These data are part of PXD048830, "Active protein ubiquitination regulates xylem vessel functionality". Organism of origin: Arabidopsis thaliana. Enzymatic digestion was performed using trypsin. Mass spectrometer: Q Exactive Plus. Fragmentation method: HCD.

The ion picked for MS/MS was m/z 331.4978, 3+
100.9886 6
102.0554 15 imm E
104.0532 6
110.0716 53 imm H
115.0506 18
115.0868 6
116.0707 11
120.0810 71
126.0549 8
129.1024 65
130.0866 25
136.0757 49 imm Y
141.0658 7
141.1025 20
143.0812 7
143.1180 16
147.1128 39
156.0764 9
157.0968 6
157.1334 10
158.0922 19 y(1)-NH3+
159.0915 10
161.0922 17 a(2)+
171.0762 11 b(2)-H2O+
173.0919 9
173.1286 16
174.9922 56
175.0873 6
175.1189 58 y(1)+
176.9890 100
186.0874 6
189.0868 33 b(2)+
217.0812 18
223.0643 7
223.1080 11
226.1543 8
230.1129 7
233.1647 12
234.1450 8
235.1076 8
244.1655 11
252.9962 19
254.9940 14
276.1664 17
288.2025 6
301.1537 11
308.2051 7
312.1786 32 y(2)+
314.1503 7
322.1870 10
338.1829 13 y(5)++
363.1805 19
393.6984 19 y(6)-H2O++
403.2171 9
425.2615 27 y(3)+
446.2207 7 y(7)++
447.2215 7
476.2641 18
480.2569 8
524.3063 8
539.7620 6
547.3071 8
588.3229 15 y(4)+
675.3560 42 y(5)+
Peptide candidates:
* TSESYLHR (0.99)
Mods: none | Mass error: -0.7 ppm | Matched intensity: 34% | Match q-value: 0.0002 | Neutral mass: 991.472 Da